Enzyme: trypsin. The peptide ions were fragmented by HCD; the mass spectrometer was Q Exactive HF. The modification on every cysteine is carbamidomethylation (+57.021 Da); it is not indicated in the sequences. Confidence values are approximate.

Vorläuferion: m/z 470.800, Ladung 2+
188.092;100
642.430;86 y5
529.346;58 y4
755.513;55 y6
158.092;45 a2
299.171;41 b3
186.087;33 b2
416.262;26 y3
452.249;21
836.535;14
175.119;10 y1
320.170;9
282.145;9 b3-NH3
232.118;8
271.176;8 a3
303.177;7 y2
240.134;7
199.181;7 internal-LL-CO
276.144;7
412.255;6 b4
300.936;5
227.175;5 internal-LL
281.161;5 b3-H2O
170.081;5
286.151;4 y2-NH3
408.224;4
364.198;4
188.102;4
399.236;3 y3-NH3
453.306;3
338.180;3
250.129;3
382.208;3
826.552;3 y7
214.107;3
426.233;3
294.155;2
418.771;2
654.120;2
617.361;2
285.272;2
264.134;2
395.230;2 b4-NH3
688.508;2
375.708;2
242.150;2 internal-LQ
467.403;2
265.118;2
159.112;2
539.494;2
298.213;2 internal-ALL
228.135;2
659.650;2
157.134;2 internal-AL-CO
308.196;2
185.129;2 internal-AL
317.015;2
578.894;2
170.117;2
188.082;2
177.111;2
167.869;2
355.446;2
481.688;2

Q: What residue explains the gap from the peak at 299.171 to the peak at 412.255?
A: They sit 113.084 apart, and that matches leucine or isoleucine (L/I) (residue mass 113.084).

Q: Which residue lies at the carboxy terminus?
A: Arginine, i.e. R.

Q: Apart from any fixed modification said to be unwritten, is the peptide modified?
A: None.

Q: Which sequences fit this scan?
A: NALLILQR
Conf.: 99%
Runners-up: none in contention

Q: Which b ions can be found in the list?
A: b2, b3 and b4.

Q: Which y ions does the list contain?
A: y1, y2, y3, y4, y5, y6 and y7.

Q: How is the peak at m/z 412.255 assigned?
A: m/z 412.255 corresponds to b4, i.e. the first 4 residues (NALL), charge 1+.